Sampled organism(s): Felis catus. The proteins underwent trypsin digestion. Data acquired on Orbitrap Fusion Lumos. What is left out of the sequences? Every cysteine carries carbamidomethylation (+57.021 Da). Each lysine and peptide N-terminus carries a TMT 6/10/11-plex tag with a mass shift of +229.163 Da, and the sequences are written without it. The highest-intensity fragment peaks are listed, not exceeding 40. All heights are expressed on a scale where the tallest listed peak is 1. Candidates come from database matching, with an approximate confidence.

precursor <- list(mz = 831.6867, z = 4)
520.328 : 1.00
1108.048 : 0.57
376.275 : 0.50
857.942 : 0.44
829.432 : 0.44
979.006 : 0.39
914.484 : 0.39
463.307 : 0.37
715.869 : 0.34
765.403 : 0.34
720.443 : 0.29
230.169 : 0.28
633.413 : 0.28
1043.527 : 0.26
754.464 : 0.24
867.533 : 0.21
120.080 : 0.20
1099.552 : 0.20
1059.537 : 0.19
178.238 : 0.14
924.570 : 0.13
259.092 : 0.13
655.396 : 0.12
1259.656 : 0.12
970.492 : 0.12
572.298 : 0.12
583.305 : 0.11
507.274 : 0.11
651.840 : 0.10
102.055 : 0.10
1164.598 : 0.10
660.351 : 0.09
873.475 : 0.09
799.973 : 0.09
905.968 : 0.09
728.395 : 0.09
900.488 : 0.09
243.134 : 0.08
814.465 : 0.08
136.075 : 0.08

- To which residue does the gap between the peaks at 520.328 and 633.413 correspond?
  Observed difference: 113.085. Matching residue: leucine or isoleucine (L/I). Residue mass: 113.084.

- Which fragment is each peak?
  immonium E 102.055
immonium F 120.080
intact tag 230.169
internal EL 243.134
internal EE 259.092
y(1) 376.275
y(2) 463.307
y(3) 520.328
b(13)^3 572.298
b(3) 583.305
y(4) 633.413
b(9)^2 651.840
b(10)^2 715.869
y(5) 720.443
b(11)^2 765.403
b(12)^2 829.432
b(13)^2 857.942
b(14)-NH3^2 905.968
b(14)^2 914.484
b(15)-NH3^2 970.492
b(15)^2 979.006
b(16)^2 1043.527
b(17)^2 1108.048
b(18)^2 1164.598

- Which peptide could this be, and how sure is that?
  SHELQLNNHQVQGLEEELEFSLGSK
Estimated confidence: almost certain, 99%
Other candidates: n/a

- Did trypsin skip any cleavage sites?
  There are none.

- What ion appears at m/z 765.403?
  The peak at m/z 765.403 is assigned to b(11)^2, which represents the first 11 residues (SHELQLNNHQV), charge 2+.